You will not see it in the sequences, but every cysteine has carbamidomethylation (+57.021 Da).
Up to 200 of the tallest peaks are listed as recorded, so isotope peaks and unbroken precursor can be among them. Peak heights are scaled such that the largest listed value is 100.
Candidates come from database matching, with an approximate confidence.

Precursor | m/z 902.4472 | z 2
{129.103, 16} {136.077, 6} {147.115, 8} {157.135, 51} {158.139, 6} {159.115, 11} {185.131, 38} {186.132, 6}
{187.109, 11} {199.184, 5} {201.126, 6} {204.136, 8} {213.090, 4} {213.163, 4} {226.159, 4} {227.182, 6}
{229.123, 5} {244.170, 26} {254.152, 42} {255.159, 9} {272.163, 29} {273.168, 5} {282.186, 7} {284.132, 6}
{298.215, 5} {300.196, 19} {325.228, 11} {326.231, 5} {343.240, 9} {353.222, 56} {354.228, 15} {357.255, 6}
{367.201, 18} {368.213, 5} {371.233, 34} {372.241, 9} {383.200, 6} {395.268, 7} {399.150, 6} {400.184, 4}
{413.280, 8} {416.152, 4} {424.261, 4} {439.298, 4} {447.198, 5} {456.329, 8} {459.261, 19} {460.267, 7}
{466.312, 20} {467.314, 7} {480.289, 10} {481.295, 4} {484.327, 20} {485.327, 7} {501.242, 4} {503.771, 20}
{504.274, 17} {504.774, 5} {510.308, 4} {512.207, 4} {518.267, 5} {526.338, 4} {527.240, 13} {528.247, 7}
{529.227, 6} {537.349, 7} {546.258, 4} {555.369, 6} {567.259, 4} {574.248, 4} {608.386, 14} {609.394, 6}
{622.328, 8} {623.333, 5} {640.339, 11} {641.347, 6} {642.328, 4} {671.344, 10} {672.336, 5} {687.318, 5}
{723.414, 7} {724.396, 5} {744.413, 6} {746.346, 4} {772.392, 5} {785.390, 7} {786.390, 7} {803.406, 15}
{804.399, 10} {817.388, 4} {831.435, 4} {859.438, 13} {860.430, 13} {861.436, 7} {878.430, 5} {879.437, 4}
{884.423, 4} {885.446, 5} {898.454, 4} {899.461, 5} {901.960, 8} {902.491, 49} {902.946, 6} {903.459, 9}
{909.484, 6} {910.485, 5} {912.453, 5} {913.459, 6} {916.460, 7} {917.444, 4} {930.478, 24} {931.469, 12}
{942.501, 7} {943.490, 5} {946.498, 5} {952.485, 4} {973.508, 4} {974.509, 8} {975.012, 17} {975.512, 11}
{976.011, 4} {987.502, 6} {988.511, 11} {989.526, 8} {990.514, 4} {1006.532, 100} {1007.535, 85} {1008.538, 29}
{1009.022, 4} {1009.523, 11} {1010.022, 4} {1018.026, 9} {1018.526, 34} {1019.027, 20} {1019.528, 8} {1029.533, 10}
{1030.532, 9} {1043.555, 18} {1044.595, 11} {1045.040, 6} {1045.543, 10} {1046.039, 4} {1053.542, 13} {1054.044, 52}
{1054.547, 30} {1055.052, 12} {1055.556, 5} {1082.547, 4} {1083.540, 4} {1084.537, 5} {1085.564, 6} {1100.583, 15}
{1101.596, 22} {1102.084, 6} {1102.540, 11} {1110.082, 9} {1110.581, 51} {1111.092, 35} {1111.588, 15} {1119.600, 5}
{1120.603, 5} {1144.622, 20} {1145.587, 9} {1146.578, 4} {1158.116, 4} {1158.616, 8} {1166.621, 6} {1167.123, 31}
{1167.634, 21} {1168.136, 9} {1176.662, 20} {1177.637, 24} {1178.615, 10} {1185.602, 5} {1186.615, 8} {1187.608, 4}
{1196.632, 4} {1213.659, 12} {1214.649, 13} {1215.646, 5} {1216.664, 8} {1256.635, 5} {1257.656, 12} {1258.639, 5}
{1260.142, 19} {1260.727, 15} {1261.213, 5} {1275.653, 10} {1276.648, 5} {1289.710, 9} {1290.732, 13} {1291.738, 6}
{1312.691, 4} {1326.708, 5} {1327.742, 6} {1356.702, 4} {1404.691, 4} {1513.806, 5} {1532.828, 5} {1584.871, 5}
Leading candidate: LDGNEMTLADCNLLPK (prob. 90%)
Modified residues: only the fixed ones; Calculated monoisotopic mass: 1802.8543 Da; Precursor error: +14.2 ppm; Explained intensity: 9%; Protein: Chloride intracellular channel protein 4 (CLIC4, Q9Y696); Residues: 179-194; Species: Homo sapiens; Observed mass: 1802.880 Da
Peaks accounted for: 129.10 (y1-H2O+), 147.12 (y1+), 201.13 (a2+), 229.12 (b2+), 244.17 (y2+), 357.26 (y3+), 400.18 (b4+), 512.21 (b5-NH3+), 529.23 (b5+), 744.41 (y6+), 859.44 (y7+), 912.45 (y8-H2O+), 913.46 (y8-NH3+), 930.48 (y8+), 1043.56 (y9+), 1144.62 (y10+), 1257.66 (y11-H2O+), 1258.64 (y11-NH3+), 1275.65 (y11+), 1276.65 (y11+ iso1), 1404.69 (y12+)

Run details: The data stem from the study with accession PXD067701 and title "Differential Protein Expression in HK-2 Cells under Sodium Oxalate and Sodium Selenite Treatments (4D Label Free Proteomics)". This sample is of Homo sapiens origin. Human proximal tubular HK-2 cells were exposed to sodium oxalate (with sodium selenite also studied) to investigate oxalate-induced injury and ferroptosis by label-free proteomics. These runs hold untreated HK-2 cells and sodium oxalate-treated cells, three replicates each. Recorded for this sample: strain: HK-2; material: cells. Protease for the digest: trypsin. The instrument was Q Exactive, and the fragmentation method was HCD.